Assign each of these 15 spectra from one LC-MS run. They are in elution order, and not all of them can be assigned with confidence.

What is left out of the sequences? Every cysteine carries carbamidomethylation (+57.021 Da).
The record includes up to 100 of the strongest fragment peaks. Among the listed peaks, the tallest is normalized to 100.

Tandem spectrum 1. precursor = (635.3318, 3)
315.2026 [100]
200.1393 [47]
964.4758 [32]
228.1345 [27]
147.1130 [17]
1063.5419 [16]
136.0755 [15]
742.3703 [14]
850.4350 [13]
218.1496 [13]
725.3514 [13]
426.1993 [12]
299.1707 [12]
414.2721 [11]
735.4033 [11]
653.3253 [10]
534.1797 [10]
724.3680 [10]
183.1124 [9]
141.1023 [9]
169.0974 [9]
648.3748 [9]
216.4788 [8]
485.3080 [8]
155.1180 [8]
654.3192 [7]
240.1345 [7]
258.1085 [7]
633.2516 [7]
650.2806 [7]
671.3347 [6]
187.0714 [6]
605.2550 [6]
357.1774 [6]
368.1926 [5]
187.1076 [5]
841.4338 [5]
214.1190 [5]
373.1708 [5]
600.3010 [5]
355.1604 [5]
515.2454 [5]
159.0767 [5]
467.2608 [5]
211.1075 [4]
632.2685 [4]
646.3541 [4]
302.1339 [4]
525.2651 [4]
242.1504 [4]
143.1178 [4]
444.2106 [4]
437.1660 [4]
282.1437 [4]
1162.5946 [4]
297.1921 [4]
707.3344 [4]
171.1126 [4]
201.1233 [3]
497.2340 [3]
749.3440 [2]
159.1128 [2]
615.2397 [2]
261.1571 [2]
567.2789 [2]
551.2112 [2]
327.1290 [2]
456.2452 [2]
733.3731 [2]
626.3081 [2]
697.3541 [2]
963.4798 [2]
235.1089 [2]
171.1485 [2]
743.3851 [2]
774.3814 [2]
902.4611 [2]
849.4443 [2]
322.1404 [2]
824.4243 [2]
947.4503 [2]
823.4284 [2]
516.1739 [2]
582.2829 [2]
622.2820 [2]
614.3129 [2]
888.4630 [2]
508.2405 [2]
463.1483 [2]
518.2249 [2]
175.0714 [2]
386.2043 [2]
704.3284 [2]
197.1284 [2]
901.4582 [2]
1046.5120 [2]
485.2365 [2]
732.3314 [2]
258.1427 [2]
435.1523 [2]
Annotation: 315.2026 y3; 200.1393 a2; 964.4758 y9; 228.1345 b2; 147.1130 y1; 1063.5419 y10; 136.0755 imm(Y); 742.3703 b8; 850.4350 y8; 218.1496 y2; 725.3514 b8-17; 299.1707 b3; 414.2721 y4; 735.4033 y7; 653.3253 b7-18; 724.3680 b8-18; 141.1023 int(PA-28); 169.0974 int(PA); 648.3748 y6; 485.3080 y5; 654.3192 b7-17; 240.1345 int(ASV-18); 258.1085 int(DAA); 671.3347 b7; 187.0714 int(DA); 357.1774 int(VDAA); 368.1926 b4-18; 187.1076 int(SV); 841.4338 b9; 214.1190 int(VN); 373.1708 int(ASVD); 600.3010 b6; 159.0767 int(AS); 467.2608 b5-18; 211.1075 b2-17; 302.1339 int(SVD); 242.1504 int(AAV); 143.1178 int(AV-28); 437.1660 int(N(deam)SYA); 282.1437 b3-17; 1162.5946 y11; 297.1921 y3-18; 171.1126 int(AV); 201.1233 y2-17; 159.1128 int(SV-28); 235.1089 int(YA); 322.1404 int(SYA); 824.4243 b9-17; 947.4503 y9-17; 823.4284 b9-18; 582.2829 b6-18; 386.2043 b4; 197.1284 int(VP); 1046.5120 y10-17; 258.1427 int(ASV)
Match: NLASVDAAVVNN(deam)SYAVPAK
Confidence: moderate
Alternative assignments: NLASVDAAVVN(deam)NSYAVPAK (very weak)

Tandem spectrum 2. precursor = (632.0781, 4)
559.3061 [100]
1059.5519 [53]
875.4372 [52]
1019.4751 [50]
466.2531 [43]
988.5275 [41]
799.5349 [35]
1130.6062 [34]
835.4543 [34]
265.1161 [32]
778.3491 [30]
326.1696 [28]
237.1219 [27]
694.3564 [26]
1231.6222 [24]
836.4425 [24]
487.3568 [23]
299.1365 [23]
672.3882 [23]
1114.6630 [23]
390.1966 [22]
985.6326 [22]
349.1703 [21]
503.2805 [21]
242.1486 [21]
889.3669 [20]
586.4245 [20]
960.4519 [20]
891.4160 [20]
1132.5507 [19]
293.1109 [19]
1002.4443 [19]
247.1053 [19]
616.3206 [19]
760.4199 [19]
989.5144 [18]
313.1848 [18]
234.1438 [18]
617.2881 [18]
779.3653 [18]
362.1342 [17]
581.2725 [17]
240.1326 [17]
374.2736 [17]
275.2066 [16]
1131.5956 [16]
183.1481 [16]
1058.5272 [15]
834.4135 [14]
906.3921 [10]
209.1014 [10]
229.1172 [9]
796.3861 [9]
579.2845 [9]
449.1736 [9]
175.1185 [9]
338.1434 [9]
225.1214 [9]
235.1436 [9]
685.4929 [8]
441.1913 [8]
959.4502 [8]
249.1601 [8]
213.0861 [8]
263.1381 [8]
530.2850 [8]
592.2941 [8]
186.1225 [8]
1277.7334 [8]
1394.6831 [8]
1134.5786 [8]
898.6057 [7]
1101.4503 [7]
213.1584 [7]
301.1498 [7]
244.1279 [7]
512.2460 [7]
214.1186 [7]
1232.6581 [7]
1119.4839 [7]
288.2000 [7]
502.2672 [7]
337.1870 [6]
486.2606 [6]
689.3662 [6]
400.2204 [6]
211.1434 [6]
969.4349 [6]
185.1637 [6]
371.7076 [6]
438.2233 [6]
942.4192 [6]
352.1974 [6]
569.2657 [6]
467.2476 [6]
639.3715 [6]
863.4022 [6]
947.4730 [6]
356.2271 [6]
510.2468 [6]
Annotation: 1019.4751 b17^2; 799.5349 y7; 487.3568 y4; 1114.6630 y10; 985.6326 y9; 586.4245 y5; 617.2881 b5-17; 240.1326 b2-17; 374.2736 y3; 275.2066 y2; 685.4929 y6; 1277.7334 y11; 1134.5786 y19^2; 898.6057 y8; 502.2672 b4-17; 639.3715 y11^2; 356.2271 b3
Match: QKVYDFSDTYYESVNVVIVKK as its M+1 isotope
Confidence: strong

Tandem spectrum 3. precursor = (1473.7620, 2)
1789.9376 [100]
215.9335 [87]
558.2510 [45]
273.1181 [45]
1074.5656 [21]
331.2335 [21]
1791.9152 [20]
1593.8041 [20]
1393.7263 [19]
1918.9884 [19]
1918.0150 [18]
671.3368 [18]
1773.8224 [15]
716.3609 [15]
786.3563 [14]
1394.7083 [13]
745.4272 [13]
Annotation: 1789.9376 y17; 558.2510 b6; 273.1181 b3; 1074.5656 y10; 331.2335 y3; 1593.8041 y15; 1393.7263 y13; 1918.0150 y18; 671.3368 b7; 786.3563 b8
Match: SGQVDAIDLEKPVAEGYVSQNSDLVLAK as its M+1 isotope
Confidence: strong

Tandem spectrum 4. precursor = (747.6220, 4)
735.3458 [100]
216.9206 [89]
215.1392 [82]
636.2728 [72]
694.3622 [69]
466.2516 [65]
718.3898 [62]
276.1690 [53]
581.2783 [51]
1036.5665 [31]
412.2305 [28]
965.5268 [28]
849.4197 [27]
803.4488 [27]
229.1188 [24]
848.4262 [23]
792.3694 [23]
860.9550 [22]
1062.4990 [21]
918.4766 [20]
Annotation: 215.1392 b2; 718.3898 y13^2; 1036.5665 y9; 412.2305 y3; 965.5268 y8; 803.4488 y15^2; 860.9550 y16^2
Match: TIADYTTASNNNDGISQALAHFGVIHQK as its M+1 isotope
Confidence: moderate
Alternative assignments: TIADYTTASNNN(deam)DGISQALAHFGVIHQK (very weak)

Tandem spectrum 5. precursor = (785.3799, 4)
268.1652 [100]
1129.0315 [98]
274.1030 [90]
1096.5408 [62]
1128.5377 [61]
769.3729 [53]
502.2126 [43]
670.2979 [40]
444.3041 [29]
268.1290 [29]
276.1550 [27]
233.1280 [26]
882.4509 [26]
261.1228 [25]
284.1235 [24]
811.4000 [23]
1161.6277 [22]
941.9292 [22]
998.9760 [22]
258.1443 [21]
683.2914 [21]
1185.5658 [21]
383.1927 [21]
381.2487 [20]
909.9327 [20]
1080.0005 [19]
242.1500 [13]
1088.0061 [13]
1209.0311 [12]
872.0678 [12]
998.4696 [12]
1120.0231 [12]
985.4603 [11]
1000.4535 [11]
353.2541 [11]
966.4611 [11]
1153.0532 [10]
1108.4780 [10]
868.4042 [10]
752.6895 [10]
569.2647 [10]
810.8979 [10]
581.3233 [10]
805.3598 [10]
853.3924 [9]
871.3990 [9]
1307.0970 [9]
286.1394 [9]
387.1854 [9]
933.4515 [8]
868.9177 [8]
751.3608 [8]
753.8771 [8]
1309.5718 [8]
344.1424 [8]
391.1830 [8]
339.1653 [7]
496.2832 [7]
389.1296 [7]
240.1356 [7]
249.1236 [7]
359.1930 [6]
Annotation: 268.1652 int(PAV); 1129.0315 y18^2 M+1; 274.1030 b3; 1128.5377 y18^2; 769.3729 b8; 502.2126 b5; 670.2979 b7; 444.3041 y3; 882.4509 b9; 284.1235 int(DPA); 811.4000 y13^2 M+1; 1161.6277 y9; 941.9292 y15^2; 998.9760 y16^2 M+1; 383.1927 int(DPAV); 381.2487 int(PAVI); 909.9327 y15-64^2; 1080.0005 y17^2; 998.4696 y16^2; 1120.0231 y18-17^2; 868.4042 y14^2; 752.6895 y18^3; 810.8979 y13^2; 581.3233 y9^2; 286.1394 int(GDL); 387.1854 b4; 751.3608 b8-18; 753.8771 y12^2; 344.1424 int(DLD); 359.1930 a4
Match: TGDLDPAVIPYLM(ox)DNTEDFKTPEDIRR as its M+1 isotope
Confidence: moderate
Alternative assignments: TGDLDPAVIPYLM(ox)DN(deam)TEDFKTPEDIRR (very weak)

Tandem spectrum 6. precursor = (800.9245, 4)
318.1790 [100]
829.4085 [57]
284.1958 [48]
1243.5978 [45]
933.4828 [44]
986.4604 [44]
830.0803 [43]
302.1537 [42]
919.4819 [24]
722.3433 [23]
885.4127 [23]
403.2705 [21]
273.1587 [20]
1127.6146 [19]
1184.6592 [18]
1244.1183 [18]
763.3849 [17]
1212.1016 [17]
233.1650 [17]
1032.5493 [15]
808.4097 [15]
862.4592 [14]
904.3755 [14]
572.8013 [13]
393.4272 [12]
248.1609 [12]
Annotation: 318.1790 b3; 829.4085 y21^3; 284.1958 int(GLI); 1243.5978 y21^2; 986.4604 y8; 722.3433 y6; 885.4127 y7; 248.1609 y2
Match: FGLIGLLPPHIQTLKEQAEQTYAQM(ox)QTK as its M+1 isotope
Confidence: weak

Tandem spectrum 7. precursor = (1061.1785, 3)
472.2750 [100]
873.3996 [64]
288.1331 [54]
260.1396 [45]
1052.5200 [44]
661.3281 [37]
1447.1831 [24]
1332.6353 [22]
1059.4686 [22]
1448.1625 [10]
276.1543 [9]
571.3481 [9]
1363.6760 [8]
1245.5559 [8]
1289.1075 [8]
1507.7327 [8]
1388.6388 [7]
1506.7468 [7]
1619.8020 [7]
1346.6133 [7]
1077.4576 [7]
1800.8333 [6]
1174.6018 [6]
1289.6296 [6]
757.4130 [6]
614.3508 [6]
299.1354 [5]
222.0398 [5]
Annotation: 873.3996 y7; 288.1331 b2; 260.1396 a2; 1052.5200 y16^2; 661.3281 y5; 1447.1831 y23^2; 1332.6353 y21^2; 1059.4686 y8; 1245.5559 y9; 1289.1075 y20^2; 1346.6133 y10; 1077.4576 b9; 1800.8333 y14
Match: TWTQSTEKDFRPLLMTWWPDQETQR as its M+1 isotope
Confidence: strong

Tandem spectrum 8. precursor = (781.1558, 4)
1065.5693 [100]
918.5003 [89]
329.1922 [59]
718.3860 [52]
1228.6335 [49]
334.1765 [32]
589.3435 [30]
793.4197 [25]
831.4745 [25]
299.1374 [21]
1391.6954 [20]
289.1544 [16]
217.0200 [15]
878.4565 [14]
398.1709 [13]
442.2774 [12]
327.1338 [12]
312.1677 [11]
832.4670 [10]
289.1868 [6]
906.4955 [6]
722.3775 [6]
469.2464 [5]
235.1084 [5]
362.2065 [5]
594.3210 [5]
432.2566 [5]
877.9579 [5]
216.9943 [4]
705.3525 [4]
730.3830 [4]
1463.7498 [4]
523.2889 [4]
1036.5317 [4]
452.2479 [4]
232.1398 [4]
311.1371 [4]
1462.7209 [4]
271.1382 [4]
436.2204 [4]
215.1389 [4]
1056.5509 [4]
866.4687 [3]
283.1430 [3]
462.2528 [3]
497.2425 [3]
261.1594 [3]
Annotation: 1228.6335 b10; 793.4197 y8; 289.1544 y6-17^2; 878.4565 b15^2 M+1; 289.1868 y3; 906.4955 y9; 722.3775 y7; 362.2065 b3; 594.3210 y6; 877.9579 b15^2; 705.3525 y7-17; 523.2889 y5; 452.2479 y4; 215.1389 b2
Match: TIFVKEHFPEVQAVEMEGAAIAQAAYAAK as its M+2 isotope
Confidence: strong

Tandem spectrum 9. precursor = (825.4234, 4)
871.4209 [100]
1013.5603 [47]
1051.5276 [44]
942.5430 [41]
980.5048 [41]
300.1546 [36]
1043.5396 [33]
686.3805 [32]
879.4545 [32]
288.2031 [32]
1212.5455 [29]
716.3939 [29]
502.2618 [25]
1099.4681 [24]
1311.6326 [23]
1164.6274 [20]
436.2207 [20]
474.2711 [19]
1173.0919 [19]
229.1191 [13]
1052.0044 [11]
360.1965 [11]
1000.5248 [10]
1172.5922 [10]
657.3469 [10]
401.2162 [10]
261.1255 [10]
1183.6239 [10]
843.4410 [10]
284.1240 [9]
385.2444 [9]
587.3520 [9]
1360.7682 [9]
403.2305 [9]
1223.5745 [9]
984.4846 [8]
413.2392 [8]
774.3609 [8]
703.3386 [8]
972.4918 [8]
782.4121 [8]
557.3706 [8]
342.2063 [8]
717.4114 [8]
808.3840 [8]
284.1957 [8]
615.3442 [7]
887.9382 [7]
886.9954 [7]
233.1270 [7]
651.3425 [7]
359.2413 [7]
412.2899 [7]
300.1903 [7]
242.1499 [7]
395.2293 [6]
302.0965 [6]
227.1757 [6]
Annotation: 1043.5396 y9; 288.2031 y2; 1311.6326 b13-17; 474.2711 y4; 229.1191 b2; 385.2444 a4; 587.3520 y5; 403.2305 y3; 413.2392 b4; 342.2063 b3; 395.2293 b4-18
Match: EVIAFPKN(deam)GQGADAMLESPSLVAEQQLADLR
Confidence: weak
Alternative assignments: EVIAFPKNGQGADAMLESPSLVAEQQLADLR as its M+1 isotope (very weak)

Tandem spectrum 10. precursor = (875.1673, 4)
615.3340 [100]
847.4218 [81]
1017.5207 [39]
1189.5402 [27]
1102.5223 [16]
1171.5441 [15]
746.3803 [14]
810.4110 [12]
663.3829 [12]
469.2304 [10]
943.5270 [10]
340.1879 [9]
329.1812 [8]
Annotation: 615.3340 y5; 847.4218 y7; 1017.5207 y9; 1189.5402 b10; 1102.5223 b9; 1171.5441 b10-18; 746.3803 y6; 810.4110 b7; 663.3829 b6; 469.2304 int(PEIE); 340.1879 int(PEI); 329.1812 int(SLQ)
Match: VLHALEM(ox)YESLQASIEEGDSNFGITMPEIEK as its M+1 isotope
Confidence: moderate
Alternative assignments: VLHALEM(ox)YESLQASIEEGDSN(deam)FGITMPEIEK (very weak)

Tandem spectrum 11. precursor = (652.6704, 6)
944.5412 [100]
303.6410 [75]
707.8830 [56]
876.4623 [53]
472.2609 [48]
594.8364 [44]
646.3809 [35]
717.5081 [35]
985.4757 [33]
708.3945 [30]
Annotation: 944.5412 y8; 707.8830 y12^2; 472.2609 y12^3; 594.8364 y10^2; 646.3809 y5
Match: QKAVDTLGEEAAAVFDAHLMVLADPEMIGQIKETIR as its M+1 isotope
Confidence: weak
Alternative assignments: Q(deam)KAVDTLGEEAAAVFDAHLMVLADPEMIGQIKETIR (very weak)

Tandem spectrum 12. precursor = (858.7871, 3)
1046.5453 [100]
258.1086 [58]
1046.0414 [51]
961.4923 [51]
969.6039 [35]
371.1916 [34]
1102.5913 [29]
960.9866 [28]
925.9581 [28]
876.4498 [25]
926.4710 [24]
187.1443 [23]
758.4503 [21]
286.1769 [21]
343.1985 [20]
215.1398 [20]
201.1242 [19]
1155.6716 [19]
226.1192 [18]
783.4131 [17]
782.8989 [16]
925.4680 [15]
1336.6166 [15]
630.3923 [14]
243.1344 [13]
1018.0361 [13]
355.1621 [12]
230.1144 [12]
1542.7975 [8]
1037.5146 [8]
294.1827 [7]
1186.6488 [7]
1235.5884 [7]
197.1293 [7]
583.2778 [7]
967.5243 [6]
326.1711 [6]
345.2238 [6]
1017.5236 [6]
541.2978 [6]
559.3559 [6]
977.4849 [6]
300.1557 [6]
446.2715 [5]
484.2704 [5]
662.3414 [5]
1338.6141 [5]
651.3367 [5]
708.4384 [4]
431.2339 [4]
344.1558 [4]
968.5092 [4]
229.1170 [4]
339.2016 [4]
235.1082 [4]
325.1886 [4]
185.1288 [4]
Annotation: 1046.5453 y21^2 M+1; 258.1086 b3; 1046.0414 y21^2; 961.4923 y19^2 M+1; 371.1916 b4; 1102.5913 y22^2; 960.9866 y19^2; 758.4503 y7; 286.1769 int(AIT); 343.1985 a4; 782.8989 y15^2; 925.4680 y18^2; 630.3923 y6; 230.1144 a3; 345.2238 y3; 1017.5236 y20^2; 541.2978 b6; 559.3559 y5; 300.1557 int(GEI); 446.2715 y4; 484.2704 b5
Match: AGEIIGIAGIDGNGQSELVQAITGLR with a sodium ion in place of a proton (+21.982 Da); the site is not settled
Confidence: weak

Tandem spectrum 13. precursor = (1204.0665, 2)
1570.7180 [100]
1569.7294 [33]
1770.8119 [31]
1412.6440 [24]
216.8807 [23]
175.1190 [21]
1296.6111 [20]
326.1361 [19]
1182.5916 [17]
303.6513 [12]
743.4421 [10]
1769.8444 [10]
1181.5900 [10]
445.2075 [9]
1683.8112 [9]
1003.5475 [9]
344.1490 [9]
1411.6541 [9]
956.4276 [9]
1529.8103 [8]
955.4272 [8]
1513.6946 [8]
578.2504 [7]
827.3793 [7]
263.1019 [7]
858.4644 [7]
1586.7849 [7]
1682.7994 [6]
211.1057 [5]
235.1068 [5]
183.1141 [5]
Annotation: 1569.7294 y14; 175.1190 y1; 1296.6111 y11; 326.1361 b3-18; 1769.8444 y16; 1181.5900 y10; 1683.8112 y15 M+1; 344.1490 b3; 1411.6541 y12; 956.4276 y8 M+1; 955.4272 y8; 827.3793 y7; 1682.7994 y15; 211.1057 b2-18
Match: EVDFFSIGTN(deam)DLIQYTMAADR
Confidence: strong
Alternative assignments: EVDFFSIGTNDLIQ(deam)YTMAADR (very weak)

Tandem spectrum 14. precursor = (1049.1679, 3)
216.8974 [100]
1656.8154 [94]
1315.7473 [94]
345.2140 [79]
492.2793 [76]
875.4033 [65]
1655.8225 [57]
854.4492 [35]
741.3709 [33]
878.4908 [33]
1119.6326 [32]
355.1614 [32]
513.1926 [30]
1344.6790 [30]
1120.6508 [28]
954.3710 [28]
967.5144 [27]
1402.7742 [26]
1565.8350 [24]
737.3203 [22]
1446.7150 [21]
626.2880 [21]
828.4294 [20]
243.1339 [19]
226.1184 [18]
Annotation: 1315.7473 y13; 345.2140 y3; 492.2793 y4; 878.4908 y8; 1119.6326 y11; 513.1926 int(PEN(deam)GN); 954.3710 b9; 1402.7742 y14; 1565.8350 y15
Match: M(ox)MGDGFAVEPEN(deam)GNIYSPVAGLVTSVFPTK as its M+1 isotope
Confidence: moderate
Alternative assignments: M(ox)MGDGFAVEPENGN(deam)IYSPVAGLVTSVFPTK as its M+1 isotope (very weak); MM(ox)GDGFAVEPENGNIYSPVAGLVTSVFPTK as its M+2 isotope (very weak)

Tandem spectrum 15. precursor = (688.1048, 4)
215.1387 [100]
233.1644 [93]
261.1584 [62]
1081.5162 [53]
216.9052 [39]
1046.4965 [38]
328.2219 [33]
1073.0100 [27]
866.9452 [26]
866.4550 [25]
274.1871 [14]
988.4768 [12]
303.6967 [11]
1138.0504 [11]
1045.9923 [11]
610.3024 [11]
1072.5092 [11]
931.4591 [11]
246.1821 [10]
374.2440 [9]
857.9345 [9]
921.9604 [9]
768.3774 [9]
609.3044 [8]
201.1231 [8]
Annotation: 215.1387 b2; 233.1644 int(LF-28); 261.1584 int(LF); 1081.5162 y20^2; 328.2219 b3; 1073.0100 y20-17^2; 866.4550 y16^2; 988.4768 y18^2; 1138.0504 y21^2; 1045.9923 y19^2; 1072.5092 y20-18^2; 246.1821 y2; 374.2440 int(LLF); 857.9345 y16-17^2; 921.9604 y17-18^2; 768.3774 y14^2
Match: TLLFIADDEPVVALLVGNDQVNEVK and a calcium ion in place of two protons (+37.947 Da), position not fixed by the fragments
Confidence: weak

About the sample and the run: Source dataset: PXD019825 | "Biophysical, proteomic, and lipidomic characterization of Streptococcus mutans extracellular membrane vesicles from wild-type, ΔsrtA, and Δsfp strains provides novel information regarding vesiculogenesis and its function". The sample analysed here came from Streptococcus mutans serotype C. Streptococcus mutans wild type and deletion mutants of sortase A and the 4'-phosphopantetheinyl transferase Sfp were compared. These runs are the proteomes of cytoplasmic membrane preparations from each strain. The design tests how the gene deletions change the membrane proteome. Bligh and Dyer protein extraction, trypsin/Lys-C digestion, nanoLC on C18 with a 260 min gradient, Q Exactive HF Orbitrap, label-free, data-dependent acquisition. Proteins were subjected to digestion with trypsin. For these measurements the instrument was Q Exactive HF.